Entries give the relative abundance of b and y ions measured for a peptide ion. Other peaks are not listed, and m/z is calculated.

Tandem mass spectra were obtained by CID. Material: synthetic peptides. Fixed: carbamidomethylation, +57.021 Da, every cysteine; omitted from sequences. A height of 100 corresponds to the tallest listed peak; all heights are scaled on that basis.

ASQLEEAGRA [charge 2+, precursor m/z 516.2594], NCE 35
246.156 3 [y2]
287.135 6 [b3]
303.178 16 [y3]
374.215 13 [y4]
400.219 16 [b4]
437.225 16 [y8²⁺]
471.736 100 [b9²⁺]
480.741 10 [y9²⁺]
503.257 20 [y5]
529.262 6 [b5]
632.300 29 [y6]
658.304 8 [b6]
729.341 11 [b7]
745.384 21 [y7]
786.363 4 [b8]
873.442 2 [y8]

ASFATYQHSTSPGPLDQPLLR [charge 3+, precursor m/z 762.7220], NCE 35
288.203 3 [y2]
306.145 1 [b3]
377.182 2 [b4]
476.285 23 [y8²⁺]
498.340 13 [y4]
504.795 2 [y9²⁺]
553.322 100 [y10²⁺]
591.265 5 [b11²⁺]
596.838 34 [y11²⁺]
626.398 12 [y5]
639.791 2 [b12²⁺]
641.293 3 [b6]
647.362 1 [y12²⁺]
668.302 6 [b13²⁺]
690.878 3 [y13²⁺]
716.828 4 [b14²⁺]
741.425 15 [y6]
773.370 2 [b15²⁺]
823.436 9 [y15²⁺]
830.884 6 [b16²⁺]
854.509 4 [y7]
894.913 13 [b17²⁺]
904.968 12 [y16²⁺]
906.410 4 [b8]
951.562 15 [y8]
955.492 20 [y17²⁺]
991.010 13 [y18²⁺]
993.442 2 [b9]
999.981 3 [b19²⁺]
1008.584 9 [y9]
1056.523 7 [b20²⁺]
1064.545 5 [y19²⁺]
1094.490 17 [b10]
1105.636 13 [y10]
1108.061 1 [y20²⁺]
1181.522 50 [b11]
1192.668 4 [y11]
1335.596 8 [b13]

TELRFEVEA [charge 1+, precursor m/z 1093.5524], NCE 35
500.283 4 [b4]
647.351 2 [b5]
750.378 2 [y6]
776.394 12 [b6]
863.462 100 [y7]
875.462 4 [b7]
1004.505 24 [b8]

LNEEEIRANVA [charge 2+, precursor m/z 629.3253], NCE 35
228.134 5 [b2]
303.166 2 [y3]
357.177 5 [b3]
374.203 1 [y4]
451.241 1 [y8²⁺]
478.246 2 [b8²⁺]
486.219 5 [b4]
530.305 23 [y5]
535.267 19 [b9²⁺]
572.783 5 [y10²⁺]
584.801 100 [b10²⁺]
615.262 3 [b5]
643.389 6 [y6]
728.346 10 [b6]
772.431 7 [y7]
884.447 10 [b7]
901.474 6 [y8]
955.484 6 [b8]
1030.516 13 [y9]
1069.527 6 [b9]

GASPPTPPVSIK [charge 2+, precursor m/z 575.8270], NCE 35
347.229 1 [y3]
468.282 100 [y9²⁺]
511.798 41 [y10²⁺]
640.403 6 [y6]
804.425 1 [b9]
838.503 6 [y8]
935.556 3 [y9]
1004.541 4 [b11]

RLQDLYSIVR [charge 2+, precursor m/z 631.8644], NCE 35
270.192 2 [b2]
274.187 2 [y2]
375.729 5 [y6²⁺]
387.271 2 [y3]
398.251 5 [b3]
433.243 1 [y7²⁺]
438.732 2 [b7²⁺]
474.303 4 [y4]
495.274 1 [b8²⁺]
497.272 4 [y8²⁺]
513.278 100 [b4]
544.809 1 [b9²⁺]
626.362 1 [b5]
637.367 4 [y5]
750.451 100 [y6]
789.425 7 [b6]
865.478 7 [y7]
876.457 10 [b7]
989.541 16 [b8]
993.536 7 [y8]
1088.610 21 [b9]
1106.620 10 [y9]

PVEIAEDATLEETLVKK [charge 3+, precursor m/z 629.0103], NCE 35
197.128 4 [b2]
275.208 1 [y2]
326.171 6 [b3]
439.255 3 [b4]
480.292 2 [y8²⁺]
487.360 1 [y4]
510.292 2 [b5]
530.816 2 [y9²⁺]
566.335 4 [y10²⁺]
588.408 3 [y5]
639.335 1 [b6]
688.369 6 [y12²⁺]
717.451 4 [y6]
723.888 20 [y13²⁺]
754.362 2 [b7]
780.430 22 [y14²⁺]
825.399 1 [b8]
844.951 100 [y15²⁺]
846.493 34 [y7]
894.485 16 [y16²⁺]
926.447 2 [b9]
959.577 3 [y8]
1060.625 1 [y9]

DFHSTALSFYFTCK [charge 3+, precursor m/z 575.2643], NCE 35
278.133 3 [y4²⁺]
307.143 7 [y2]
359.665 27 [y5²⁺]
386.685 10 [b7²⁺]
400.162 1 [b3]
408.191 35 [y3]
430.201 15 [b8²⁺]
433.199 37 [y6²⁺]
476.715 33 [y7²⁺]
503.735 43 [b9²⁺]
533.257 4 [y8²⁺]
555.260 100 [y4]
585.267 16 [b10²⁺]
659.278 35 [b6]
709.325 9 [b12²⁺]
718.323 86 [y5]
772.362 24 [b7]
789.340 5 [b13²⁺]
859.394 20 [b8]
865.391 16 [y6]
952.423 13 [y7]
1006.463 15 [b9]
1169.526 3 [b10]

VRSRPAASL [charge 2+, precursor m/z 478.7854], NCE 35
219.134 40 [y2]
256.177 20 [b2]
290.171 10 [y3]
334.204 10 [b6²⁺]
361.208 30 [y4]
369.722 30 [b7²⁺]
413.238 100 [b8²⁺]
429.251 20 [y8²⁺]
458.261 60 [y5]
499.310 30 [b4]
701.394 90 [y7]

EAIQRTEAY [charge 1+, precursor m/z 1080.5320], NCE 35
442.230 2 [b4]
598.331 22 [b5]
639.310 7 [y5]
699.378 15 [b6]
767.368 6 [y6]
828.421 79 [b7]
880.452 6 [y7]
899.458 48 [b8]
951.489 100 [y8]

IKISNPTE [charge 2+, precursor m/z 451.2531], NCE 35
148.060 7 [y1]
242.186 12 [b2]
249.108 2 [y2]
346.161 93 [y3]
355.270 12 [b3]
377.727 12 [b7²⁺]
442.302 100 [b4]
460.204 12 [y4]
547.236 2 [y5]
556.345 66 [b5]
660.320 17 [y6]
754.446 20 [b7]
788.415 2 [y7]

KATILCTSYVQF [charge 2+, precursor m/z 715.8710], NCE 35
294.145 25 [y2]
301.187 1 [b3]
393.213 6 [y3]
414.271 15 [b4]
519.768 6 [b9²⁺]
527.355 23 [b5]
556.277 4 [y4]
569.302 35 [b10²⁺]
633.332 100 [b11²⁺]
643.309 8 [y5]
687.386 16 [b6]
744.356 7 [y6]
788.433 12 [b7]
875.466 8 [b8]
904.387 14 [y7]
1017.471 13 [y8]
1038.529 38 [b9]
1130.555 2 [y9]
1137.597 98 [b10]
1265.656 4 [b11]
1302.640 1 [y11]

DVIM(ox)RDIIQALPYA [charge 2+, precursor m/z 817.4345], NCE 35
253.118 1 [y2]
350.171 42 [y3]
463.255 7 [y4]
534.292 2 [y5]
586.311 16 [b10²⁺]
631.323 2 [b5]
642.853 18 [b11²⁺]
662.351 7 [y6]
691.379 6 [b12²⁺]
710.387 2 [y12²⁺]
746.350 5 [b6]
759.921 6 [y13²⁺]
772.911 15 [b13²⁺]
775.435 5 [y7]
859.434 3 [b7]
972.518 9 [b8]
1003.546 1 [y9]
1100.577 5 [b9]
1171.614 12 [b10]
1284.698 100 [b11]